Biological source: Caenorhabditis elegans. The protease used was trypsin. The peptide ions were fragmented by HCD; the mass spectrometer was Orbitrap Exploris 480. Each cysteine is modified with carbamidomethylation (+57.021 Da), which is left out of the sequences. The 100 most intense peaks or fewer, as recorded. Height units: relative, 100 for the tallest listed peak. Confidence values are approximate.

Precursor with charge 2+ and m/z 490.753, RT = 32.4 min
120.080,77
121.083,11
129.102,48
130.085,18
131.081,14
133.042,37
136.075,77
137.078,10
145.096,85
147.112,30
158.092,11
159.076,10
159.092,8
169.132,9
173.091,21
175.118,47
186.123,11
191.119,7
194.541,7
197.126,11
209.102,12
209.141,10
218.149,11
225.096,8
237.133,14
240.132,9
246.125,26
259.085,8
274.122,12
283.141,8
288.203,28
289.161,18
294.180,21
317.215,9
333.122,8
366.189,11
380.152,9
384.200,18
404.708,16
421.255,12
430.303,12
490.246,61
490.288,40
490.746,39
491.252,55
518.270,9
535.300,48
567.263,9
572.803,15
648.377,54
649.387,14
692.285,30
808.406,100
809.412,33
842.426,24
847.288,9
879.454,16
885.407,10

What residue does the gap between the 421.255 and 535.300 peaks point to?
The difference is 114.045, which corresponds to asparagine (N), residue mass 114.043.

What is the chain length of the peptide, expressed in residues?
The peptide has 8 residues.

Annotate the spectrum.
- y1 +R, 175.118
- y3 +FV, 421.255
- y4 +N, 535.300
- y5 +L, 648.377
- y6 +C, 808.406
- y6²⁺, 404.708
- y7 +A, 879.454
- b2 +TA, 173.091
- b3 +C, 333.122
- y1-NH3, 158.092
- y4-NH3, 518.270
- a2, 145.096
- internal CL-CO, 246.125
- internal CL, 274.122
- imm. F, 120.080
- imm. C(cam), 133.042
- imm. F 13C, 121.083
- y6 13C, 809.412

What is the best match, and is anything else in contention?
TACLNFVR
Match confidence: almost certain

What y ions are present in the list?
y1, y3, y4, y5, y6 and y7.